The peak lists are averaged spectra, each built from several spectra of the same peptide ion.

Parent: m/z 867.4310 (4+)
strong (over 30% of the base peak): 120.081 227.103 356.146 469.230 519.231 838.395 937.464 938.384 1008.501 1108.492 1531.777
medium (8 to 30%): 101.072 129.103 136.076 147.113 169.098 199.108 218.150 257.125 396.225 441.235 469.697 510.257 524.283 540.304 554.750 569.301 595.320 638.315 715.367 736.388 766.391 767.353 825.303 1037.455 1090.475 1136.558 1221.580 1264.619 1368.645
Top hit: MTGGGFGGC(+57.02)IVALFPEELVPAVQQAVAEQYEAK [99%]
Modifications: carbamidomethylation on C9; Chemical formula: C155H240N38O48S2; Calculated monoisotopic mass: 3465.6949 Da; Intensity explained: 86%; Bonds covered: 17 of 32; Order taken from the database: M1-C9, P15-V19, P20-V22, Y30-E31
Fragment annotation: y1 147.113, y2 218.150, y4 510.257, y5 638.315, y6 767.353, y7 838.395, y8 937.464, y9 1008.501, y10 1136.558, y11 1264.619, y14 1531.777, y14^2 766.391, b9 825.303, b10 938.384, b11 1037.455, b12 1108.492, b13 1221.580, b14 1368.645, y1-H2O 129.103, b12-H2O 1090.475, PA internal 169.098, PE-CO internal 199.108, PE internal 227.103, QQ internal 257.125, PEE internal 356.146, PAVQ internal 396.225, PEEL internal 469.230, PAVQQ internal 524.283, PAVQQA internal 595.320, imm(Q) 101.072, imm(F) 120.081, imm(Y) 136.076

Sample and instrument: The sample is from Escherichia coli. How were the ions fragmented? By HCD.